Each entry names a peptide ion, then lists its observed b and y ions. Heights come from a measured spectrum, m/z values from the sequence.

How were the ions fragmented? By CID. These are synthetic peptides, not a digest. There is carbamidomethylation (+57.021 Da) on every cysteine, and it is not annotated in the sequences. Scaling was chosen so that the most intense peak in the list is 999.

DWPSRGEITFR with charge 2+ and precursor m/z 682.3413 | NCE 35
302.114 = 3 [b2],
322.187 = 3 [y2],
333.184 = 1 [y5 2+],
350.164 = 1 [b6 2+],
399.166 = 1 [b3],
423.235 = 3 [y3],
439.746 = 2 [y7 2+],
471.227 = 1 [b8 2+],
483.262 = 6 [y8 2+],
486.198 = 1 [b4],
531.788 = 47 [y9 2+],
536.319 = 34 [y4],
595.285 = 5 [b10 2+],
624.828 = 999 [y10 2+],
642.299 = 9 [b5],
665.362 = 9 [y5],
699.321 = 1 [b6],
722.383 = 17 [y6],
828.363 = 20 [b7],
878.484 = 1 [y7],
941.448 = 5 [b8],
965.516 = 1 [y8],
1042.495 = 3 [b9],
1062.569 = 2 [y9],
1189.564 = 12 [b10],
1248.648 = 1 [y10]

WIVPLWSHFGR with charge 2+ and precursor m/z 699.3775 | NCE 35
232.140 = 8 [y2],
300.171 = 361 [b2],
302.154 = 20 [y5 2+],
379.209 = 26 [y3],
395.193 = 49 [y6 2+],
399.239 = 160 [b3],
496.292 = 48 [b4],
500.262 = 392 [y8 2+],
510.277 = 58 [b8 2+],
516.268 = 54 [y4],
549.796 = 255 [y9 2+],
583.811 = 44 [b9 2+],
603.300 = 296 [y5],
606.338 = 111 [y10 2+],
609.376 = 101 [b5],
612.322 = 76 [b10 2+],
789.379 = 110 [y6],
795.455 = 40 [b6],
882.487 = 20 [b7],
902.463 = 46 [y7],
999.516 = 999 [y8],
1019.546 = 24 [b8],
1098.584 = 181 [y9],
1166.615 = 17 [b9],
1211.668 = 11 [y10],
1223.636 = 17 [b10]

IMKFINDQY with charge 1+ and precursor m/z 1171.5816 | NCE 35
373.227 = 35 [b3],
425.167 = 38 [y3],
520.295 = 213 [b4],
539.210 = 23 [y4],
633.379 = 320 [b5],
652.294 = 75 [y5],
747.422 = 264 [b6],
799.362 = 111 [y6],
862.449 = 999 [b7],
927.457 = 443 [y7],
990.508 = 233 [b8],
1058.498 = 14 [y8]

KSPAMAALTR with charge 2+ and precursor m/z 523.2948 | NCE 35
175.119 = 73 [y1],
216.134 = 122 [b2],
258.136 = 22 [b5 2+],
266.166 = 11 [y5 2+],
276.167 = 45 [y2],
313.187 = 27 [b3],
329.173 = 17 [b7 2+],
367.205 = 47 [y7 2+],
384.224 = 12 [b4],
389.251 = 58 [y3],
415.731 = 707 [y8 2+],
436.239 = 32 [b9 2+],
459.247 = 452 [y9 2+],
460.288 = 122 [y4],
531.325 = 147 [y5],
586.302 = 21 [b6],
657.339 = 41 [b7],
662.365 = 158 [y6],
733.403 = 105 [y7],
770.423 = 34 [b8],
830.455 = 999 [y8],
871.471 = 45 [b9],
917.487 = 612 [y9]

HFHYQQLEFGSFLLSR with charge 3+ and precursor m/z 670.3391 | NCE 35
262.151 = 100 [y2],
285.135 = 21 [b2],
293.132 = 3 [b4 2+],
318.197 = 5 [y5 2+],
357.161 = 63 [b5 2+],
361.713 = 6 [y6 2+],
375.235 = 163 [y3],
390.224 = 15 [y7 2+],
421.191 = 474 [b6 2+],
422.194 = 48 [b3],
463.758 = 215 [y8 2+],
477.733 = 641 [b7 2+],
488.319 = 210 [y4],
528.280 = 100 [y9 2+],
542.254 = 999 [b8 2+],
585.257 = 76 [b4],
615.788 = 500 [b9 2+],
635.388 = 222 [y5],
644.299 = 430 [b10 2+],
648.851 = 59 [y11 2+],
687.815 = 169 [b11 2+],
713.315 = 112 [b5],
722.420 = 239 [y6],
761.349 = 193 [b12 2+],
779.441 = 638 [y7],
794.412 = 29 [y13 2+],
817.891 = 340 [b13 2+],
841.374 = 104 [b6],
862.941 = 20 [y14 2+],
874.433 = 359 [b14 2+],
917.949 = 106 [b15 2+],
926.509 = 672 [y8],
936.476 = 28 [y15 2+],
954.458 = 65 [b7],
1055.552 = 312 [y9],
1083.501 = 108 [b8],
1168.636 = 63 [y10],
1230.569 = 6 [b9],
1287.591 = 3 [b10],
1296.695 = 10 [y11],
1374.623 = 2 [b11]